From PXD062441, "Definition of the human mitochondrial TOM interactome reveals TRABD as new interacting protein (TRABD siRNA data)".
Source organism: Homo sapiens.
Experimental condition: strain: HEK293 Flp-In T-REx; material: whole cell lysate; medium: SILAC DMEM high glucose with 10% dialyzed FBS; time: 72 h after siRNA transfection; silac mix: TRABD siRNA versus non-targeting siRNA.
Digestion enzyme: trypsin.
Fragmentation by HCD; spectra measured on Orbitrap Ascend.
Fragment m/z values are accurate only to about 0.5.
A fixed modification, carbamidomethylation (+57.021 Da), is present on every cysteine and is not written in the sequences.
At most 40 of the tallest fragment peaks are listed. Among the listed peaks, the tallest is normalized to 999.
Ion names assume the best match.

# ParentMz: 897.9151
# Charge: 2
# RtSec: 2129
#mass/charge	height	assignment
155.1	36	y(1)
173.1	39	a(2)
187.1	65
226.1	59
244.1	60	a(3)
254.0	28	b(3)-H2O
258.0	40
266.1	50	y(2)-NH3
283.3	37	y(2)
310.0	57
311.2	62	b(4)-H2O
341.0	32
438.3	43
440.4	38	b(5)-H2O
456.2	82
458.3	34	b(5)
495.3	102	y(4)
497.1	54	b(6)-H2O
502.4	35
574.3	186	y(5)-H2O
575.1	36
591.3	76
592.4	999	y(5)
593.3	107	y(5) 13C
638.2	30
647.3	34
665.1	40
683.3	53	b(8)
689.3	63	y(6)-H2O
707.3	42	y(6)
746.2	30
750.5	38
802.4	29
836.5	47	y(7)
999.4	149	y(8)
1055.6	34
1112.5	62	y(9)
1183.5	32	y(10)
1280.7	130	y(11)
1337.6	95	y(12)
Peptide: EAAGEGPALYEDPPDQK(+8)
Match confidence: 99%
Monoisotopic mass: 1793.8199 Da | Explained intensity: 77% | Backbone bonds with an ion: 11 of 16 | Source protein: DNA repair nuclease/redox regulator APEX1 (APEX1, P27695) | Observed mass: 1793.816 Da | Order not fixed by the main ion series: E1-E5, P14-D15